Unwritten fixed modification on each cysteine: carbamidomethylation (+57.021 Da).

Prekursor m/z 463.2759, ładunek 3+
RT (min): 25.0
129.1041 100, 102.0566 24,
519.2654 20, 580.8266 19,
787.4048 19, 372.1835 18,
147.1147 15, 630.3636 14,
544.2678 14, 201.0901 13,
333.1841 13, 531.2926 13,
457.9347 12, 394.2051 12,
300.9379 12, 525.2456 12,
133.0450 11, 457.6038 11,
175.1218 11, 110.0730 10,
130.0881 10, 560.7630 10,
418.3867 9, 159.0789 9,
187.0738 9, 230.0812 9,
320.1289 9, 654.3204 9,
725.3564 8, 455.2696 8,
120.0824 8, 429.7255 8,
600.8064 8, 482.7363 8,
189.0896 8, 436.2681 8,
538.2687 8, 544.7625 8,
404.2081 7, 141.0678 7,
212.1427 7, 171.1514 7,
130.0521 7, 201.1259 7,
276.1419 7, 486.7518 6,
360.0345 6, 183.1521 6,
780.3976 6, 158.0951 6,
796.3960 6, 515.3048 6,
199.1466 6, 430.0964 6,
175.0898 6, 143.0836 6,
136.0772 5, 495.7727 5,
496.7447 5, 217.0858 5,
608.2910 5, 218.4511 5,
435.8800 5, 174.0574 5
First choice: KVVAETLKPM(+15.99)QK (confident)
Modifications: oxidation on M10
Chemical formula: C61H110N16O18S
Precursor error: +11.1 ppm
Intensity explained: 37%
Backbone bonds with an ion: 6 of 11
Protein match: Glutamate racemase (racE, A0AAW9K1Q4)
Location: 163-174
Taxon: Carnobacterium maltaromaticum
Measured neutral mass: 1386.806 Da
Residues the ladder does not order: E5-K8, P9-Q11
Fragment matches:
* 147.1147 = y1
* 519.2654 = y4
* 495.7727 = y8++
* 531.2926 = y9++
* 580.8266 = y10++
* 630.3636 = y11++
* 129.1041 = y1-H2O
* 130.0881 = y1-NH3
* 455.2696 = y4-CH4SO
* 457.6038 = p-NH3+++
* 102.0566 = immonium E
* 457.9347 = p-NH3+++ isotope

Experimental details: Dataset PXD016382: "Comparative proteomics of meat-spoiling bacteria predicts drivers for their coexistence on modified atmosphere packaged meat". Conditions of this sample: material: bacterial cells; medium: meat simulation medium; time: exponential growth phase. Proteolytic enzyme: trypsin. Instrument: Q Exactive HF-X, HCD.